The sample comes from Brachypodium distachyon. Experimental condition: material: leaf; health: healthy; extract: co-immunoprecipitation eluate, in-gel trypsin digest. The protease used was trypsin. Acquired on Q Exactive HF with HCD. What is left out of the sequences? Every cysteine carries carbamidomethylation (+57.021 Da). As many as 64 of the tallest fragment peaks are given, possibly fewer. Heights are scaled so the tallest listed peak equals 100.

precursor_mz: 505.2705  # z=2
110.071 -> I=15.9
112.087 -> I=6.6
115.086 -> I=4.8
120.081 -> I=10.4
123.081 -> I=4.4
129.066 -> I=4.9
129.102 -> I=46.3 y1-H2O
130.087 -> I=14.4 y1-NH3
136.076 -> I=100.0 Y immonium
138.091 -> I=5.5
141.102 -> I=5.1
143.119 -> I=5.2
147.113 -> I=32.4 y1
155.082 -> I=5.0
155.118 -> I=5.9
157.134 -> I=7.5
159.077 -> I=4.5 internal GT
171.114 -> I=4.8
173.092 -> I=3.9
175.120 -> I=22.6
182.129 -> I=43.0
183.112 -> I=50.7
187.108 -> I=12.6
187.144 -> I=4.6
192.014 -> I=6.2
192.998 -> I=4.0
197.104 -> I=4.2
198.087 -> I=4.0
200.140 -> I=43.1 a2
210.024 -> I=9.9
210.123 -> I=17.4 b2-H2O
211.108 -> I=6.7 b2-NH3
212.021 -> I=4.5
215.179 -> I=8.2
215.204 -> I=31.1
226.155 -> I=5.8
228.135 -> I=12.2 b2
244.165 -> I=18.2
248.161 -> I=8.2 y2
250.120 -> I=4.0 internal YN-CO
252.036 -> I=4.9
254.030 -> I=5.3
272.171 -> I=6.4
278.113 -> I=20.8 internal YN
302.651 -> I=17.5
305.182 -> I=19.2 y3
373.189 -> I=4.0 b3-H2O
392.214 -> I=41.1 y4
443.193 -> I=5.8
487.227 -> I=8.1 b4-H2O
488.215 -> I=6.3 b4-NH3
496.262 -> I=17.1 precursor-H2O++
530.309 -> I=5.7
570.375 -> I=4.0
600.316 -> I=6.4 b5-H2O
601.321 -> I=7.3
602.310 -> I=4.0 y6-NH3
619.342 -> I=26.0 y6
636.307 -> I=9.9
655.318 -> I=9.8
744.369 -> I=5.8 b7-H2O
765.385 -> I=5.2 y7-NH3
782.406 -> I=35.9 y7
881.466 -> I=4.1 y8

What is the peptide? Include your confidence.
QVYNISGTK
How sure: very strong, 99%

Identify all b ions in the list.
b2.

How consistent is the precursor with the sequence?
The m/z calculates to 505.2693, so the error is +2.4 ppm.

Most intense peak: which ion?
Identity of m/z 136.076: Y immonium - the immonium ion of tyrosine.